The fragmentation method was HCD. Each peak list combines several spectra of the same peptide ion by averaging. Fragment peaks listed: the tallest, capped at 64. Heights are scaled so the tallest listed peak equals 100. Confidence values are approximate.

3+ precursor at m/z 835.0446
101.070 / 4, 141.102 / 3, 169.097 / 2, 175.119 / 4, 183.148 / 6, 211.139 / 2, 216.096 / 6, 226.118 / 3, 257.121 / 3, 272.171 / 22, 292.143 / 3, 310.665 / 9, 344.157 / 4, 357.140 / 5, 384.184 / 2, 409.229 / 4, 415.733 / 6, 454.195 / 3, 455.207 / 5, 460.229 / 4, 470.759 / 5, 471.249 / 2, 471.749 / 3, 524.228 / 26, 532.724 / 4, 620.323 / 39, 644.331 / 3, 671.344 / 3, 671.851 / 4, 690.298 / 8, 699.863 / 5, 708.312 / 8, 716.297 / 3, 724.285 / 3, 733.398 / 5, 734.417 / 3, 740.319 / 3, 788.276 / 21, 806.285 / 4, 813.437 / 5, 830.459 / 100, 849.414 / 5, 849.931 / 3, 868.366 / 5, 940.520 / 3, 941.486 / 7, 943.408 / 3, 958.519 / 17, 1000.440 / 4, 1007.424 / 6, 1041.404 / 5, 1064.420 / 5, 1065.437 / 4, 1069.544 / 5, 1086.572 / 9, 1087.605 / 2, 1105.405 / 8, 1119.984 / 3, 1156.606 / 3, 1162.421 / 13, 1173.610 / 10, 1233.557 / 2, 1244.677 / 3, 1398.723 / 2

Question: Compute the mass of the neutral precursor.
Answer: 2502.112 Da, calculated as (m/z − 1.00728) × 3.

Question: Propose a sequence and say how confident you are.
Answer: [+144.1021]-M[+15.9949]YS[+79.9663]PSPSDGPASQQPLPNHPR [90%]; alternatively [+144.1021]-M[+15.9949]YSPS[+79.9663]PSDGPASQQPLPNHPR [10%]

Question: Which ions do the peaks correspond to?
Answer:
imm. Q	101.070
int(PA-CO)	141.102
int(PA)	169.097
y1	175.119
int(SQ)	216.096
int(QP)	226.118
int(QQ)	257.121
y2	272.171
b1	292.143
y5 2+	310.665
int(SQQ)	344.157
int(PSDG)	357.140
int(PASQ)	384.184
y3	409.229
y7 2+	415.733
int(PSDGP)	454.195
b2	455.207
y8-NH3 2+	471.249
y8-NH3 2+ isotope	471.749
b3-H3PO4	524.228
y5	620.323
y12 2+	671.344
y12 2+ isotope	671.851
y13 2+	699.863
b5-H3PO4	708.312
y6	733.398
b5-H2O	788.276
b5	806.285
y7-NH3	813.437
y7	830.459
y16 2+	849.414
y8	958.519
b8-H3PO4	1007.424
b8-CH4SO	1041.404
y9-NH3	1069.544
y9	1086.572
b8	1105.405
b9	1162.421
y10	1173.610
y13	1398.723

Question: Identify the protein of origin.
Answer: Protein transport protein Sec16A (Sec16a, E9QAT4), residues 1026 to 1046.

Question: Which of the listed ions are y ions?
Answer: y1, y2, y3, y5, y6, y7, y8, y9, y10, y12, y13 and y16.

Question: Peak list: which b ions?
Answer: b1, b2, b5, b8 and b9.

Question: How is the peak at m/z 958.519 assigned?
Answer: m/z 958.519 = y8; the last 8 residues (QPLPNHPR), charge 1+.